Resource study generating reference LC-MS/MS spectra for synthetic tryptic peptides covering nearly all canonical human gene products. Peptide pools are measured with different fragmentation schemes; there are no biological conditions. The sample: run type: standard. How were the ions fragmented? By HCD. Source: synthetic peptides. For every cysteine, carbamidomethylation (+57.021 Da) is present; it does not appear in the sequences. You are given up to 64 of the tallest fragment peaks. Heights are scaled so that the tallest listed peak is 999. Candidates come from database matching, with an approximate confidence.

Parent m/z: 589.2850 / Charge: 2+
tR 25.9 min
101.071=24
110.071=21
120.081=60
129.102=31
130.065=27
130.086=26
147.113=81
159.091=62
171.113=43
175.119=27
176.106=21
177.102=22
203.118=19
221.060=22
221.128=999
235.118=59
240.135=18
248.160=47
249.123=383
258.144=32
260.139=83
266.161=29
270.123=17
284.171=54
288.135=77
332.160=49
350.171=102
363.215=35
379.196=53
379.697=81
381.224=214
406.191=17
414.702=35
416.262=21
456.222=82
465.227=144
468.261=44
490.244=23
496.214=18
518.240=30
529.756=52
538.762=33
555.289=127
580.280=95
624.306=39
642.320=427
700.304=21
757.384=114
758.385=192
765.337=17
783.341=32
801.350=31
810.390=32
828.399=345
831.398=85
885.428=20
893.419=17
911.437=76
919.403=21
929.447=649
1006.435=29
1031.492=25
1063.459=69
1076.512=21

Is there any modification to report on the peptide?
The answer is no.

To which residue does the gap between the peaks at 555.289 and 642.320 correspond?
A residue mass of 87.032, that of serine (S), matches the observed gap of 87.031.

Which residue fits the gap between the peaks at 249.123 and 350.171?
The residue mass of threonine (T) is 101.048, which matches the gap of 101.048.

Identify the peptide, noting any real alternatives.
* TFTWSSSPHK (confidence 99%)

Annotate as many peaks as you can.
110.071 Imm-H; 120.081 Imm-F; 129.102 y1-H2O; 130.086 y1-NH3; 147.113 y1; 159.091 Imm-W; 221.128 a2; 235.118 PH internal; 249.123 b2; 260.139 TW-CO internal; 266.161 y2-H2O; 270.123 TW-H2O internal; 284.171 y2; 288.135 TW internal; 332.160 b3-H2O; 350.171 b3; 363.215 y3-H2O; 381.224 y3; 406.191 y7-NH3 2+; 414.702 y7 2+; 456.222 y8-H2O 2+; 465.227 y8 2+; 468.261 y4; 518.240 b4-H2O; 529.756 y9-H2O 2+; 538.762 y9 2+; 555.289 y5; 580.280 precursor-H2O 2+; 624.306 y6-H2O; 642.320 y6; 810.390 y7-H2O; 828.399 y7; 911.437 y8-H2O; 929.447 y8; 1076.512 y9

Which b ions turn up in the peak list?
b2 and b3.